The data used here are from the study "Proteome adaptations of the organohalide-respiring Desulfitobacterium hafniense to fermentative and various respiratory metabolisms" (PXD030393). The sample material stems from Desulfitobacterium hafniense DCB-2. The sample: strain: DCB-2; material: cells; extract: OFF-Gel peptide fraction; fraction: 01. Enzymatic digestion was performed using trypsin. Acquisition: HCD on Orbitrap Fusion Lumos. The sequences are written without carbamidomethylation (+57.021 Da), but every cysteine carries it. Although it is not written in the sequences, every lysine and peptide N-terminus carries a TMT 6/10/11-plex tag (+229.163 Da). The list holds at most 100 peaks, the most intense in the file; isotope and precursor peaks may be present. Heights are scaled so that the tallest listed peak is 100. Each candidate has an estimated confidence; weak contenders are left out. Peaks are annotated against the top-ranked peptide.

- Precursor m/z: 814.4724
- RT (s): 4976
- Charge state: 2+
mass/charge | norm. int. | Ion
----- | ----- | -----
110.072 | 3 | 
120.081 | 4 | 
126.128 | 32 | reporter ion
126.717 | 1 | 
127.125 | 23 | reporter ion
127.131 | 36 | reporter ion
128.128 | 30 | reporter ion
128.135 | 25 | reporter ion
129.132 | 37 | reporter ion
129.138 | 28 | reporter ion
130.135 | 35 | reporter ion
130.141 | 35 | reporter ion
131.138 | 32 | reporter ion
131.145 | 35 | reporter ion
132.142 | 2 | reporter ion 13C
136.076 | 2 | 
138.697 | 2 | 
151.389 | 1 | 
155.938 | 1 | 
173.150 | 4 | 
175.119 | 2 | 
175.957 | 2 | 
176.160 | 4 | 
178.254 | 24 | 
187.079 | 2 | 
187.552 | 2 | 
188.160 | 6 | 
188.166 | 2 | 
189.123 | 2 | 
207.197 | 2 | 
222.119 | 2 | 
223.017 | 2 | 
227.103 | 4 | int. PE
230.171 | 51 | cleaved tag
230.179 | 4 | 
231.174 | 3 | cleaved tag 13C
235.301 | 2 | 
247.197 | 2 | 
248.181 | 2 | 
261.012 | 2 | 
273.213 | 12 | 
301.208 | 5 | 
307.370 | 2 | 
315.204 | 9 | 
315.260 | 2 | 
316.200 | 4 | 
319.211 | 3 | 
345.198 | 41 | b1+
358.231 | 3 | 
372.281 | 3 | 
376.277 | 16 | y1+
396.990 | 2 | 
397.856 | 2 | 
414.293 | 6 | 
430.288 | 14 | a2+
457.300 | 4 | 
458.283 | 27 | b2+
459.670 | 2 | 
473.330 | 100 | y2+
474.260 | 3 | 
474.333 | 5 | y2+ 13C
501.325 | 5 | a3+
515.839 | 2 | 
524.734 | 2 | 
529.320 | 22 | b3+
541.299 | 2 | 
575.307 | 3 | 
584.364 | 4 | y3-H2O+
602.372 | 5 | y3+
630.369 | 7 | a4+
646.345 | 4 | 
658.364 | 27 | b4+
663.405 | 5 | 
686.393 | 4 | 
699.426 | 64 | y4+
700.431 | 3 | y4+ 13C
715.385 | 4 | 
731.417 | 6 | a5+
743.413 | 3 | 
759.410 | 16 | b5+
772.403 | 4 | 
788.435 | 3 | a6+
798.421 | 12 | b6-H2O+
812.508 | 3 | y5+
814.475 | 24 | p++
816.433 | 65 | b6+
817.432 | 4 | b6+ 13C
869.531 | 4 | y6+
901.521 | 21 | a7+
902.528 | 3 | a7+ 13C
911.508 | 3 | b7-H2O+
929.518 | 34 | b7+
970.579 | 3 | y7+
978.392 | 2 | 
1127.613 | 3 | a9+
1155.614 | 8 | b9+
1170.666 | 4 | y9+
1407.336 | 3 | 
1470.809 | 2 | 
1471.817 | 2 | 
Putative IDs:
  DLAETGIPEPK	0.99
Modifications: only the fixed ones | Calculated mass: 1626.9234 Da | Mass error: +4.2 ppm | Explained intensity: 84% | Taxon: Desulfitobacterium hafniense | Neutral mass: 1626.930 Da | Order not fixed by the main ion series: none